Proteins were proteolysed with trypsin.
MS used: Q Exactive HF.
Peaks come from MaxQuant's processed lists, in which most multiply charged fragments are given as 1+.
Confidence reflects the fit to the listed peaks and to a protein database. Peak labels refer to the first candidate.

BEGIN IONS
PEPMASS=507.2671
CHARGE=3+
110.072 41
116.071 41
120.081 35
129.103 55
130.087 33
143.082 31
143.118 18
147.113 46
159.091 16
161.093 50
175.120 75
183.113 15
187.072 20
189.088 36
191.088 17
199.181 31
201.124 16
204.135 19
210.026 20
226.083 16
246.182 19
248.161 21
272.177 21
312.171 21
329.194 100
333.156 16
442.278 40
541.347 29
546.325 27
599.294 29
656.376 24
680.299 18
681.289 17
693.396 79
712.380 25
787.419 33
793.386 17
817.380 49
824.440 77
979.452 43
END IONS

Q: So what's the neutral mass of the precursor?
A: 1518.779 Da, i.e. (m/z − 1.00728) × 3.

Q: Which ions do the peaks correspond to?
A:
110.072  imm H
143.118  a2
175.120  y1
312.171  y3-NH3
329.194  y3
442.278  y4
541.347  y5
656.376  y6
680.299  b6
793.386  b7
979.452  b9

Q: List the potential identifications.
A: VAQHDELADVIPGR
ID confidence: 99%

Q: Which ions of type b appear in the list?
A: b6, b7 and b9.

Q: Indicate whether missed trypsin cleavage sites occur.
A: Zero missed sites.

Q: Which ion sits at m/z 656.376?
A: What appears at m/z 656.376 is y6, namely the last 6 residues (DVIPGR), charge 1+.

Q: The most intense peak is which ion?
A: The peak at m/z 329.194 belongs to y3, i.e. the last 3 residues (PGR), charge 1+.